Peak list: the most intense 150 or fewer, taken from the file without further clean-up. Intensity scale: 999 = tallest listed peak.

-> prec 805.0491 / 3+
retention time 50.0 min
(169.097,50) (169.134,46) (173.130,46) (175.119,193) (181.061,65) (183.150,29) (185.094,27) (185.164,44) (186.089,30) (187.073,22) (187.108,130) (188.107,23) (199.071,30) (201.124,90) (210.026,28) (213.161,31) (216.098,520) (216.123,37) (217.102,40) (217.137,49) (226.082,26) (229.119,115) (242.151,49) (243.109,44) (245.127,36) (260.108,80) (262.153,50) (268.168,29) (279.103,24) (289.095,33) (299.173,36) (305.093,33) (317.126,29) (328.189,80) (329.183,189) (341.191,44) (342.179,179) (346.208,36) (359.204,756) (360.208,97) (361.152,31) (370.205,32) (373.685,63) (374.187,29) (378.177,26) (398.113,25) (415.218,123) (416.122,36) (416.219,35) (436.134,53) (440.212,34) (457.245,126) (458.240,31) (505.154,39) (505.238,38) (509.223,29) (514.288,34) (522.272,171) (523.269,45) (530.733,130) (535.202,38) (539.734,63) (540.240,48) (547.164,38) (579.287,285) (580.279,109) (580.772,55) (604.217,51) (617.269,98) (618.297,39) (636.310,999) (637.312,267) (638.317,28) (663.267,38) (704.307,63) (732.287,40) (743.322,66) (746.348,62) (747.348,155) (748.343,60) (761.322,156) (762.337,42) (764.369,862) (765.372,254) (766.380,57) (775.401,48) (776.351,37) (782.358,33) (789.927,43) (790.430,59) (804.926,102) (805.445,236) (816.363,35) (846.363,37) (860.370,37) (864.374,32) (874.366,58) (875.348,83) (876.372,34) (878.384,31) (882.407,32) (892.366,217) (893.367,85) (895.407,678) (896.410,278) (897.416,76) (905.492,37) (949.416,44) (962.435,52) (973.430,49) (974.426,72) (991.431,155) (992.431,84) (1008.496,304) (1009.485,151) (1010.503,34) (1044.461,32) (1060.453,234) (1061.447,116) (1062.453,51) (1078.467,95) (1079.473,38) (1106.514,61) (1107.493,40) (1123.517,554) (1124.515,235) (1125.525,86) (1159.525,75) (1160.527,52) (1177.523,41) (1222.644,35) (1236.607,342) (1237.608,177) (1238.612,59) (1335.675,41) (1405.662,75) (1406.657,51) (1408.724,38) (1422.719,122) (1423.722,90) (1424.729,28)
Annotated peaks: 175.12 [y(1)], 262.15 [y(2)], 359.20 [y(3)], 522.27 [y(4)], 579.29 [y(5)], 636.31 [y(6)], 764.37 [y(7)], 895.41 [y(8)], 1008.50 [y(9)], 1123.52 [y(10)], 1236.61 [y(11)], 1335.68 [y(12)], 1422.72 [y(13)], 216.10 [b(2)], 329.18 [b(3)], 457.25 [b(4)], 617.27 [b(5)], 704.31 [b(6)], 761.32 [b(7)], 892.37 [b(8)], 991.43 [b(9)], 1078.47 [b(10)], 1177.52 [b(11)], 1405.66 [b(13)], 245.13 [y(2)-NH3], 341.19 [y(3)-H2O], 342.18 [y(3)-NH3], 505.24 [y(4)-NH3], 618.30 [y(6)-H2O], 746.35 [y(7)-H2O], 747.35 [y(7)-NH3], 373.69 [y(7)-H2O^2+], 878.38 [y(8)-NH3], 1106.51 [y(10)-NH3], 199.07 [b(2)-NH3], 440.21 [b(4)-NH3], 743.32 [b(7)-H2O], 874.37 [b(8)-H2O], 875.35 [b(8)-NH3], 973.43 [b(9)-H2O], 1060.45 [b(10)-H2O], 1159.53 [b(11)-H2O], 188.11 [a(2)], 864.37 [a(8)], 169.10 [internal VS-H2O], 185.09 [internal PS], 185.16 [internal VL-CO], 186.09 [internal QG], 187.11 [internal VS], 201.12 [internal LD-CO], 213.16 [internal VL], 229.12 [internal LD], 242.15 [internal QL], 243.11 [internal QGG], 260.11 [internal MQ], 289.10 [internal QC[+57.0215]], 305.09 [internal C[+57.0215]SG], 317.13 [internal MQG], 328.19 [internal VLD], 415.22 [internal SVLD], 436.13 [internal C[+57.0215]SGM], 217.10 [b(2) isotope], 360.21 [y(3) isotope], 374.19 [y(7)-H2O^2+ isotope], 416.22 [internal SVLD isotope], 637.31 [y(6) isotope], 638.32 [y(6) 2nd isotope], 765.37 [y(7) isotope], 766.38 [y(7) 2nd isotope], 893.37 [b(8) isotope], 896.41 [y(8) isotope], 897.42 [y(8) 2nd isotope], 992.43 [b(9) isotope], 1061.45 [b(10)-H2O isotope], 1062.45 [b(10)-H2O 2nd isotope], 1079.47 [b(10) isotope], 1124.52 [y(10) isotope], 1125.53 [y(10) 2nd isotope], 1160.53 [b(11)-H2O isotope], 1237.61 [y(11) isotope], 1238.61 [y(11) 2nd isotope], 1406.66 [b(13) isotope], 1423.72 [y(13) isotope], 1424.73 [y(13) 2nd isotope]
Leading candidate: SQLQC[+57.0215]SGMVSVLDLMQGGYPSR (99%)
Mods: carbamidomethylation on C5
Elemental formula: C100H165N29O34S3
Intensity explained: 81%
Cleavages seen: 20 of 21
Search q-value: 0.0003
From protein: Unconventional myosin-VI (MYO6, Q9UM54)
Residues: 687-708
Organism: Homo sapiens
Measured neutral mass: 2412.125 Da
Termini: one end was not made by the enzyme
Stretches of unproven order: S1-Q2

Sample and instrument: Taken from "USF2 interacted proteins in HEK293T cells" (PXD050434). organism=Homo sapiens. Conditions of this sample: strain: HEK293T; material: cells; genotype: overexpression of GFP-USF2; treatment: GFP-Trap pull-down (bait GFP-USF2); extract: GFP-Trap eluate. The proteins underwent trypsin digestion. MS2 spectra: HCD, acquired on Orbitrap Exploris 240.